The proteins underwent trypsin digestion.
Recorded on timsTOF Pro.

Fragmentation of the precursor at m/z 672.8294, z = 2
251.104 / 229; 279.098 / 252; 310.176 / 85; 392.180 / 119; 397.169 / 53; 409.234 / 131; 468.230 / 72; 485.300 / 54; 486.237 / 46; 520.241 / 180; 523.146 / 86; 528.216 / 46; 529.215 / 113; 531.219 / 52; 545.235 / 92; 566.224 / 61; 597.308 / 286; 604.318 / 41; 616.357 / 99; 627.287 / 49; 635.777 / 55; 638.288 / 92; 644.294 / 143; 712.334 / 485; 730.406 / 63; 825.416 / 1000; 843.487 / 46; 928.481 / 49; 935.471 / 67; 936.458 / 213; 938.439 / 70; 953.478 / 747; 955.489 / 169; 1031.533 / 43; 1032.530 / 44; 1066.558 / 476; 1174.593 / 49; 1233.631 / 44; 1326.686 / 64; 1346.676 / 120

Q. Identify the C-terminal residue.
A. Lysine, symbol K.

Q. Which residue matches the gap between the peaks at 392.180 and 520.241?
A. A residue mass of 128.059, that of glutamine (Q), matches the observed gap of 128.061.

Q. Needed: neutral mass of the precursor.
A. 1343.644 Da, found by subtracting 1.00728 from the m/z and multiplying the difference by 2.

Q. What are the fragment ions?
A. 310.176 is y2 | 597.308 is y5 | 712.334 is y6 | 825.416 is y7 | 953.478 is y8 | 1066.558 is y9 | 279.098 is b2 | 392.180 is b3 | 520.241 is b4 | 935.471 is y8-H2O | 936.458 is y8-NH3 | 251.104 is a2

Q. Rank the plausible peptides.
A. DYLQLDGMVYK
Probability correct: 99%